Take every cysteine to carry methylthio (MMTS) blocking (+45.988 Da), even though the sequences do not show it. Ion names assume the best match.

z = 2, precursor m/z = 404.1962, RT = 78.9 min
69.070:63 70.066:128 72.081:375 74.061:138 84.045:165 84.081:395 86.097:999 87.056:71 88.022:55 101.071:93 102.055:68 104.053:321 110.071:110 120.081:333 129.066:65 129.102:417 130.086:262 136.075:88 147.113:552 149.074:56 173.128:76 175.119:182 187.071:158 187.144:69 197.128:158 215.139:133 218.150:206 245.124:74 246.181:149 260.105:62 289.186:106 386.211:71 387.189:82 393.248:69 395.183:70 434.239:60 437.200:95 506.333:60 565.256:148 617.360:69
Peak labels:
y1 +R 175.119
y3 +IC 437.200
y5 +GA 565.256
a1 102.055
a2 215.139
immonium E-H2O 84.045
immonium L/I 86.097
Top hit: EIGAICR
Assignment confidence: 80%
Also possible: something unlisted 20%

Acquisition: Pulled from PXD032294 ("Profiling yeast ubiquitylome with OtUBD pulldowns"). Taxon: Saccharomyces cerevisiae. Sample details: material: whole cell lysate, affinity pulldown eluate; medium: YPD; time: mid-exponential phase. Protease: trypsin. Data acquired on Q Exactive.